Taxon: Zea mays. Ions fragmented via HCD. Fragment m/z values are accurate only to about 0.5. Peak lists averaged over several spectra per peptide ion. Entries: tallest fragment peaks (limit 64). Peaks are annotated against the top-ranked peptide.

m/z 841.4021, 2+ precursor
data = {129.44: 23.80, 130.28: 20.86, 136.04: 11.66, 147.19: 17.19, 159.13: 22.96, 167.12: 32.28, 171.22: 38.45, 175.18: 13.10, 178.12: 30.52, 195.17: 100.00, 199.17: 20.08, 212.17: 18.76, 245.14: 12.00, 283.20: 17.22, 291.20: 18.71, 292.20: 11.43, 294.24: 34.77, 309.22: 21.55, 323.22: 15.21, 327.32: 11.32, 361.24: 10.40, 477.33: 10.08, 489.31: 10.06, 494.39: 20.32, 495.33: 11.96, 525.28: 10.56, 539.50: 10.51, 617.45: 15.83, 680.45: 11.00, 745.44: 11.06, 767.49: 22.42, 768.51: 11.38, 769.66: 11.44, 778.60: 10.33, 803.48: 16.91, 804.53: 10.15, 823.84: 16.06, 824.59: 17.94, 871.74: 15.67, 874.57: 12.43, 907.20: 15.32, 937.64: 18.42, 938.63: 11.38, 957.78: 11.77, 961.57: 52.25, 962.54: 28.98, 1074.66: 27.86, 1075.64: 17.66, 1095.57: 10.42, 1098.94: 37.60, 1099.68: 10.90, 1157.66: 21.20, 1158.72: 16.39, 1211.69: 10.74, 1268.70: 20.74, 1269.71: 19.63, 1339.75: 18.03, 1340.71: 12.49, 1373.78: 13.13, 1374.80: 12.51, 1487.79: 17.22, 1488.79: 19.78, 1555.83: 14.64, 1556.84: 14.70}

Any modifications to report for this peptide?
Negative.

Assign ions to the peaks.
136.04 = imm(Y), 147.19 = y1+, 159.13 = imm(W), 167.12 = a2+, 195.17 = b2+, 291.20 = b3-H2O+, 294.24 = y2+, 309.22 = b3+, 477.33 = y4-NH3+, 494.39 = y4+, 525.28 = b5+, 680.45 = y5+, 745.44 = b7+, 767.49 = y6+, 768.51 = y6+ 13C, 937.64 = y8+, 938.63 = y8+ 13C, 1157.66 = y10+, 1158.72 = y10+ 13C, 1268.70 = y11-H2O+, 1373.78 = y12+, 1374.80 = y12+ 13C, 1487.79 = y13+, 1488.79 = y13+ 13C

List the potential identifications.
GHNSEGYGLSWSIFK
Reliability: confident, 99%

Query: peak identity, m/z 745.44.
It is b7+ at m/z 745.44: the first 7 residues (GHNSEGY), charge 1+.

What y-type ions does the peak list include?
y1, y2, y4, y5, y6, y8, y10, y12 and y13.

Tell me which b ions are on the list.
b2, b3, b5 and b7.